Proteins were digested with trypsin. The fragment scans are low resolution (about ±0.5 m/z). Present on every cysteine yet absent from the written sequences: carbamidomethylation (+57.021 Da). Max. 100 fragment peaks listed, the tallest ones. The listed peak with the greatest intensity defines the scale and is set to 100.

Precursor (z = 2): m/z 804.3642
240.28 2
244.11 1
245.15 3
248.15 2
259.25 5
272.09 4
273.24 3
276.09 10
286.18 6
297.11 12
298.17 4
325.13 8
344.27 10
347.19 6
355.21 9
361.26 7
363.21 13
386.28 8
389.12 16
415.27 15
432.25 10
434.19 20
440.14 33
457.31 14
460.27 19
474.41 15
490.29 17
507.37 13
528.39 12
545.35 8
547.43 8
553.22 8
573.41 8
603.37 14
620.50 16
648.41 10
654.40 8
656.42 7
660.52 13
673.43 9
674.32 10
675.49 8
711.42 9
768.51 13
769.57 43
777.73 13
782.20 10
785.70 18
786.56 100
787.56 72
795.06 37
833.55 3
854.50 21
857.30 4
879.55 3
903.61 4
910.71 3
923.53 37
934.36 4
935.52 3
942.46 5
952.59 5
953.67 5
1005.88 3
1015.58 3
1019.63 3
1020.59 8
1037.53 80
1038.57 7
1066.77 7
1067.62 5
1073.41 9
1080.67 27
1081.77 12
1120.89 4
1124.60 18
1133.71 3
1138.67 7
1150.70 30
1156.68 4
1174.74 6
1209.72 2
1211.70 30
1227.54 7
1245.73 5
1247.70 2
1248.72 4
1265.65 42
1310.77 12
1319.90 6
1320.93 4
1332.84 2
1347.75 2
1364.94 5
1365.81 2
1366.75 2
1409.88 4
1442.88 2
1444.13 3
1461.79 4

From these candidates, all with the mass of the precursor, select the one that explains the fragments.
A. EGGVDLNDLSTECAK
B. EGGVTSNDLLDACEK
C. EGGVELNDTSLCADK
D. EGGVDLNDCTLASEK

Candidate D, EGGVDLNDCTLASEK. Matched b and y ions: 9 for A, 8 for B, 5 for C and 16 for D.

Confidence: confident
Ions assigned: 244.11: b(3); 259.25: y(2)-NH3; 276.09: y(2); 325.13: b(4)-H2O; 363.21: y(3); 434.19: y(4); 440.14: b(5)-H2O; 547.43: y(5); 648.41: y(6); 711.42: y(13)^2; 795.06: precursor-H2O^2; 923.53: y(8); 942.46: b(9)-H2O; 1020.59: y(9)-NH3; 1037.53: y(9); 1038.57: y(9) iso1; 1150.70: y(10); 1156.68: b(11)-H2O; 1227.54: b(12)-H2O; 1245.73: b(12); 1247.70: y(11)-H2O; 1265.65: y(11); 1347.75: y(12)-NH3